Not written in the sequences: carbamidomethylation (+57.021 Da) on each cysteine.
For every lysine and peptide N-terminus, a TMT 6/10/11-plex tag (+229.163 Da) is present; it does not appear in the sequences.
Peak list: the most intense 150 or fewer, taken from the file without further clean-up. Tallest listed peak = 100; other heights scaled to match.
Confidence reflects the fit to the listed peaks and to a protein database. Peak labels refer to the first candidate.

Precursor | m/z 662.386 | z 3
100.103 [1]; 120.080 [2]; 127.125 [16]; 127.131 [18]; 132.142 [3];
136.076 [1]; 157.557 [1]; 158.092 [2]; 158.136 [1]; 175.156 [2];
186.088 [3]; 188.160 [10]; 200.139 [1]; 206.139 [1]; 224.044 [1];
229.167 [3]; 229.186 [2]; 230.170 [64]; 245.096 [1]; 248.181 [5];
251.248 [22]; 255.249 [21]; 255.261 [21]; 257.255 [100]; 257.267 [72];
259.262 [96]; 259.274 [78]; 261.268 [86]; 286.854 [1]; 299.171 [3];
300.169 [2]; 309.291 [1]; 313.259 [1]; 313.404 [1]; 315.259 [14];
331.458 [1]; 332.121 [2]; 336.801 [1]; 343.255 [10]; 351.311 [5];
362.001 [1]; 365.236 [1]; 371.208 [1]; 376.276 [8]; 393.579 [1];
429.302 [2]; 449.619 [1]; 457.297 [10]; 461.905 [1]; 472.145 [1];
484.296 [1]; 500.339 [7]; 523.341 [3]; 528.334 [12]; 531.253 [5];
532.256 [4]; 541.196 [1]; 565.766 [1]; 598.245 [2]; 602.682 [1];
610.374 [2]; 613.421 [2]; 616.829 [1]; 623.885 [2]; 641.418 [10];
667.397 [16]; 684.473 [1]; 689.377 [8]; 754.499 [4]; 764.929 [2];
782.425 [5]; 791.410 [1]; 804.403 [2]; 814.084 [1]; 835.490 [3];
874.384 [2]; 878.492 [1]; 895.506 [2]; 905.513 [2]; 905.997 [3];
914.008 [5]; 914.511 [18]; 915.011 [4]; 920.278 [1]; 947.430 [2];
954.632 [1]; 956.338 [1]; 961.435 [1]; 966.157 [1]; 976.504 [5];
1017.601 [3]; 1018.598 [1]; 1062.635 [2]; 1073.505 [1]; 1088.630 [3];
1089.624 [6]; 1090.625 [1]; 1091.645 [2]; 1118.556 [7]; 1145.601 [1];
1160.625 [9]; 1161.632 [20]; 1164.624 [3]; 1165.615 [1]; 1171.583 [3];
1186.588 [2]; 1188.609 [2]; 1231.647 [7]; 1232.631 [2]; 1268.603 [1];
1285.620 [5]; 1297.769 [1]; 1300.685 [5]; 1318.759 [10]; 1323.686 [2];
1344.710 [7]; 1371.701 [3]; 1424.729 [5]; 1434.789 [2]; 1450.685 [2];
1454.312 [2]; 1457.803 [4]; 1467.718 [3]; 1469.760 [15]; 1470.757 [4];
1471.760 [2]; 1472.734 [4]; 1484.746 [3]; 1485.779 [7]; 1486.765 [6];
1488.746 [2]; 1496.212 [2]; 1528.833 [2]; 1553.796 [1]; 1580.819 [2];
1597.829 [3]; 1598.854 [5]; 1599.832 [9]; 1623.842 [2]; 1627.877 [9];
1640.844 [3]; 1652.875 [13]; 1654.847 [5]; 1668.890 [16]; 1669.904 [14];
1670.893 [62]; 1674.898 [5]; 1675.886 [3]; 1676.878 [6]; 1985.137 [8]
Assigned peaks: y1 +K = 376.276, y2 +F = 523.341, y3 +S = 610.374, y4 +G = 667.397, y5 +D[Cation:Na] = 804.403, y8 +SNI = 1118.556, y9 +L = 1231.647, y11 +II = 1457.803, y12 +A = 1528.833, y12^2+ = 764.929, b1 +L = 343.255, b2 +N = 457.297, b3 +A = 528.334, b4 +I = 641.418, b5 +I = 754.499, b10 = 1318.759, a1 = 315.259, a2 = 429.302, a3 = 500.339, a4 = 613.421, precursor = 1985.137, imm. F = 120.080, whole tag = 230.170, tag reporter = 127.125, tag reporter = 127.131
Likeliest peptide: LNAIILSNIDGSFK + a sodium ion in place of a proton (+21.982 Da) (site open), probability 40% / another sequence or form, probability 60%
Measured neutral mass: 1984.136 Da

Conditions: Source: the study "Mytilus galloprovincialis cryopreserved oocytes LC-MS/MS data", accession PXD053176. Species: Mytilus galloprovincialis. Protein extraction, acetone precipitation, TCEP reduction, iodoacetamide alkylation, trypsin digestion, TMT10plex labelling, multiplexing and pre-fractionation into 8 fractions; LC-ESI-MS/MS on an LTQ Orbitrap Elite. Sample conditions: material: oocytes; multiplexed conditions: seawater control, DMSO 1.5 M, ethylene glycol 1.5 M, each cryoprotectant with flash freezing or monitored slow freezing; fraction: 8. The digesting enzyme was trypsin. The spectra were recorded on LTQ Orbitrap Elite.